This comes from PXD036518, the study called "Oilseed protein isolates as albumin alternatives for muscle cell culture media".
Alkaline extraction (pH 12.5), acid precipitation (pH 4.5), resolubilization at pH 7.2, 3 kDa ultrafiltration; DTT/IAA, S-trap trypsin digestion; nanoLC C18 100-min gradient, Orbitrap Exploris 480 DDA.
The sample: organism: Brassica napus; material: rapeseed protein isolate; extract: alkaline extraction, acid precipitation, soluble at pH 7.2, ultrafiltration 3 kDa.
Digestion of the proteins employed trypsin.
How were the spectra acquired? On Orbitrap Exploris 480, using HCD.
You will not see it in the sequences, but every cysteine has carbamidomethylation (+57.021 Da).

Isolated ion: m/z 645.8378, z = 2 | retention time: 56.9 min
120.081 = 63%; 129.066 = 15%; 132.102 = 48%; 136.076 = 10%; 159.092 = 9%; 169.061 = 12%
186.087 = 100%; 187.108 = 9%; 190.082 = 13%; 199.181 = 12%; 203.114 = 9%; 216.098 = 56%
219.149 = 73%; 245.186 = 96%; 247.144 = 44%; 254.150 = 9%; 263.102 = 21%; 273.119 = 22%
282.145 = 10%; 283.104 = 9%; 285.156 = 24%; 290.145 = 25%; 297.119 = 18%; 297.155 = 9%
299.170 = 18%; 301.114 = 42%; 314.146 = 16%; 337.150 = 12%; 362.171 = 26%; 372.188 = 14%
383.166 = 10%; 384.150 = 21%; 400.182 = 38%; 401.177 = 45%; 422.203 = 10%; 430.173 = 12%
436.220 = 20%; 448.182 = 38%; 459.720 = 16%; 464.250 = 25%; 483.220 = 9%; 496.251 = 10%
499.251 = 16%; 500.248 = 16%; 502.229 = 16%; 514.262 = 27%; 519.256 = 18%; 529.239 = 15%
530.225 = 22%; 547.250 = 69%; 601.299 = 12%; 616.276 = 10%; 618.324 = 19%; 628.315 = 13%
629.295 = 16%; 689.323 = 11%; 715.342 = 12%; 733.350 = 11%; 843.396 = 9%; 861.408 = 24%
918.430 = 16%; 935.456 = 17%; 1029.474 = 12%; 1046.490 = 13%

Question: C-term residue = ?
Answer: Leucine or isoleucine, L/I.

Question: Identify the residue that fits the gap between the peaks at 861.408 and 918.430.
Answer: The gap comes to 57.022. The residue that fits is glycine (G), residue mass 57.021.

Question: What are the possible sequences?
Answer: VFDGQVSQGQLL (prob. 99%)

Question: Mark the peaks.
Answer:
- 120.08: immonium F
- 132.10: y1
- 186.09: int GQ
- 187.11: int VS
- 216.10: int SQ
- 219.15: a2
- 245.19: y2
- 247.14: b2
- 263.10: int FD
- 273.12: int SQG
- 285.16: int GQV
- 299.17: int GQL
- 301.11: int DGQ
- 314.15: int QGQ
- 362.17: b3
- 372.19: int GQVS
- 400.18: int DGQV
- 401.18: b4-H2O
- 448.18: int FDGQ
- 519.26: a5
- 529.24: b5-H2O
- 530.23: b5-NH3
- 547.25: b5
- 629.30: b6-NH3
- 715.34: b7-H2O
- 733.35: b7
- 843.40: b8-H2O
- 861.41: b8
- 918.43: b9
- 1046.49: b10

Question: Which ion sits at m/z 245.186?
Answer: The peak at m/z 245.186 is the ion y2, which here means the last 2 residues (LL), charge 1+.

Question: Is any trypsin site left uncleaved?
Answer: Missed cleavages: none.

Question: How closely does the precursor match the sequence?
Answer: Computed m/z 645.8381, giving -0.4 ppm error.

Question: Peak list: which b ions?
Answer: b2, b3, b5, b7, b8, b9 and b10.